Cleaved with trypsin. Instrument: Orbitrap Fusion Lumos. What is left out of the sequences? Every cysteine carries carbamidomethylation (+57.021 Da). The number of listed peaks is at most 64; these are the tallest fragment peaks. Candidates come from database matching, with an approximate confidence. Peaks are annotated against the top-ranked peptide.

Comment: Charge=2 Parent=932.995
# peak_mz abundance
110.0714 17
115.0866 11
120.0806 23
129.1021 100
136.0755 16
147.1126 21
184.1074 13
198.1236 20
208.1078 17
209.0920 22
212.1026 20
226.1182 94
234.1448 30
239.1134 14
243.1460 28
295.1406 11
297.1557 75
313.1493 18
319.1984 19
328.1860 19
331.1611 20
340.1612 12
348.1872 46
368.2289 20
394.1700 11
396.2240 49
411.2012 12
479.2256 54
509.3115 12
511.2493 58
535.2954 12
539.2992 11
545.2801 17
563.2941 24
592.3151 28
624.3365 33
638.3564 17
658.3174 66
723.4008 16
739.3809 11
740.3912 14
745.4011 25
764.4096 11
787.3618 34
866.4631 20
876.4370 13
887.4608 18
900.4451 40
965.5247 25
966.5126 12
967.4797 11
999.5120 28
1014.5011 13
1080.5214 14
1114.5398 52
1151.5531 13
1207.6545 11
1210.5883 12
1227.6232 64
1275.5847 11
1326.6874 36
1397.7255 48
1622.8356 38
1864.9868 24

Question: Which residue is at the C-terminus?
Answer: It is lysine (K).

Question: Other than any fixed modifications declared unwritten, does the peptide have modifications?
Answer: No, there is none to report.

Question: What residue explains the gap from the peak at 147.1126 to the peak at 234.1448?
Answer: It works out to 87.0322, which fits serine (S) (residue mass 87.0320).

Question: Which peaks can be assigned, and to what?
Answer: {"147.1126": "y(1) +K", "234.1448": "y(2) +S", "348.1872": "y(3) +N", "511.2493": "y(4) +Y", "658.3174": "y(5) +F", "787.3618": "y(6) +E", "900.4451": "y(7) +L", "999.5120": "y(8) +V", "1114.5398": "y(9) +D", "1227.6232": "y(10) +L", "1326.6874": "y(11) +V", "1397.7255": "y(12) +A", "1622.8356": "y(14) +PQ", "243.1460": "b(2) +KN", "539.2992": "b(5) +PQA", "638.3564": "b(6) +V", "866.4631": "b(8) +LD", "1207.6545": "b(11) +VLE", "129.1021": "y(1)-H2O", "331.1611": "y(3)-NH3", "1210.5883": "y(10)-NH3", "226.1182": "b(2)-NH3", "1864.9868": "p", "184.1074": "internal-NP-CO", "212.1026": "internal-NP", "297.1557": "internal-PQA", "328.1860": "internal-VLD", "340.1612": "internal-NPQ", "396.2240": "internal-PQAV", "624.3365": "internal-PQAVLD", "120.0806": "immonium F", "136.0755": "immonium Y"}

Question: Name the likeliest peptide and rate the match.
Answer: KNPQAVLDVLEFYNSK - 99%